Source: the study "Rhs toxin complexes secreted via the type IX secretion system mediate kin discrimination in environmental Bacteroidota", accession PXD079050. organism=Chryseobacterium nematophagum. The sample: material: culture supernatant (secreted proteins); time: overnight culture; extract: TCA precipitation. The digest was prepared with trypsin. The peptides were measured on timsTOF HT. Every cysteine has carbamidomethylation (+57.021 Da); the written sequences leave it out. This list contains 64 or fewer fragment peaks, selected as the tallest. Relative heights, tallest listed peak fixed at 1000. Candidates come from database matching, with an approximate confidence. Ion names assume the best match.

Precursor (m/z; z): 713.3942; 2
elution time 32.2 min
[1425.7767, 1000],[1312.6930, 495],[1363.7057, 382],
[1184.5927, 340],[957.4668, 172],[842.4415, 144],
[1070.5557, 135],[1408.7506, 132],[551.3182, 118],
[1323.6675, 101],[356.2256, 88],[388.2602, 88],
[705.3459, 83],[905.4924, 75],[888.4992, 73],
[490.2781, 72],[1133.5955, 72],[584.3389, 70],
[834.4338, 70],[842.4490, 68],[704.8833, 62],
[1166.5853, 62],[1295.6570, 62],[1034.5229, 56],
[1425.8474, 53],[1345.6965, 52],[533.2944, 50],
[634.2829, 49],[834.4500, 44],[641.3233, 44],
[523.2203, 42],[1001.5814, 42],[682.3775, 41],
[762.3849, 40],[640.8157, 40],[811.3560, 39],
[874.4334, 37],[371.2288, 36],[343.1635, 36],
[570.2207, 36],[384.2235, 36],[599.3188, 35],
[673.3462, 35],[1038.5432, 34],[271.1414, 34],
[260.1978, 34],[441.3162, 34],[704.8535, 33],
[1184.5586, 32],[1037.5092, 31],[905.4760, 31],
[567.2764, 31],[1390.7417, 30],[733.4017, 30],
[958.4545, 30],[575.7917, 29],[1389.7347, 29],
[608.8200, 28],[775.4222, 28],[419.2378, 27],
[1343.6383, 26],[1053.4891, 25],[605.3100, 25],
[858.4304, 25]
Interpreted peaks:
ion	m/z
y2	260.1978
int. NID	343.1635
b3	356.2256
y3-NH3	371.2288
y3	388.2602
y4	551.3182
int. DQYY	570.2207
b5	584.3389
prec-NH3++	704.8833
y6	842.4415
b7-NH3	858.4304
y7	957.4668
b8	1038.5432
y8	1070.5557
b9	1166.5853
y9	1184.5927
y10-NH3	1295.6570
y10	1312.6930
prec	1425.7767
Putative peptide: IKNIDQYYQLK
Posterior probability: 0.99
Intensity explained: 56%
Backbone bonds with an ion: 8 of 10
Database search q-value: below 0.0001